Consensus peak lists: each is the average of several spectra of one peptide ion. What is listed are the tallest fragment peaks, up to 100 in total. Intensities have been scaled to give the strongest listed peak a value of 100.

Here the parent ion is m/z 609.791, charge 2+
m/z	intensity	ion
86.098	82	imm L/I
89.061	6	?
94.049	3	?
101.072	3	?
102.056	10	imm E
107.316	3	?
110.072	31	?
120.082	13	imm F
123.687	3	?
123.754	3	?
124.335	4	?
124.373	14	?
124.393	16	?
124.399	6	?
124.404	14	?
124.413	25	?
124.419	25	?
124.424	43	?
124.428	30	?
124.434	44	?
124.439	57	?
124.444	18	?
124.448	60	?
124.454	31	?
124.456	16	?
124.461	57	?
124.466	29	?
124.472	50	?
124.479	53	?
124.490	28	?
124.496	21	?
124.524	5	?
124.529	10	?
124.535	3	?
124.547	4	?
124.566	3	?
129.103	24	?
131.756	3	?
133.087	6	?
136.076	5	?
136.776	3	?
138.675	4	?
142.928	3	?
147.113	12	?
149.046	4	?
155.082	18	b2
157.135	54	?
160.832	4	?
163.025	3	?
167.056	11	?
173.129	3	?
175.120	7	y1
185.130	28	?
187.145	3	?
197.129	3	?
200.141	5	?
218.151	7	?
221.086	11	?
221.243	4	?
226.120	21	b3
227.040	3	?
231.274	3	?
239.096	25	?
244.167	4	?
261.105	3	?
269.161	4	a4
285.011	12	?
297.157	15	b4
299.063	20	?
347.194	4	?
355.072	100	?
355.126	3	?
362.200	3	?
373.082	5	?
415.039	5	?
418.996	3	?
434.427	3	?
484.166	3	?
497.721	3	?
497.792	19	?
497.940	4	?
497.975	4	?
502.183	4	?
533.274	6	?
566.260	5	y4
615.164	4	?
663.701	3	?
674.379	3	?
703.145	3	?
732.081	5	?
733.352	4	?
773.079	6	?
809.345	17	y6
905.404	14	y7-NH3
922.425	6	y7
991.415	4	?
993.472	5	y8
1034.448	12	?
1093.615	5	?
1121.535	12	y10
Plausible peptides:
1) PGAALNEDEFR | 90%
Mods: none
Formula: C52H79N15O19
Source protein: ATP-dependent 6-phosphofructokinase isozyme 2 (pfkB, P06999)
Taxon: Escherichia coli
Order taken from the database: N6-E7, D8-F10

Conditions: Source species: Escherichia coli. MS/MS fragmentation: HCD.